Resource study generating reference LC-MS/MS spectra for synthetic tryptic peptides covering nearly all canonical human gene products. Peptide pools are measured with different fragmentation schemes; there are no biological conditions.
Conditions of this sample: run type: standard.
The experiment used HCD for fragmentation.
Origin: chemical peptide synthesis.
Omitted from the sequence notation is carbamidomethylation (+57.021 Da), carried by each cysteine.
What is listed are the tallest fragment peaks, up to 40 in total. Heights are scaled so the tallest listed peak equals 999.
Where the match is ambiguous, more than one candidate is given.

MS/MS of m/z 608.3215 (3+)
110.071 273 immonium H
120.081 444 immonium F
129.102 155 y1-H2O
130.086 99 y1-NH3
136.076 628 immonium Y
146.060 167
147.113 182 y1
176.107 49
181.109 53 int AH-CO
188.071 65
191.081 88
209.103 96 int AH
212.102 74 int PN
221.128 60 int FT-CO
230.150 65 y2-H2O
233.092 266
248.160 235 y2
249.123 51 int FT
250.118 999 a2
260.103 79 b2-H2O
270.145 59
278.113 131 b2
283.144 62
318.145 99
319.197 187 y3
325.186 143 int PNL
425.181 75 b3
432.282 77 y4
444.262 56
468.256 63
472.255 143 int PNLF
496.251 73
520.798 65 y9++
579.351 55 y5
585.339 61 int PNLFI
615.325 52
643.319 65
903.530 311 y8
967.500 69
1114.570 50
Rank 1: NYFTSVAHPNLFIATK (0.99)
Mods: none
Cleavages seen: 9 of 15
Residues the ladder does not order: N1-Y2, T4-A7, P9-L11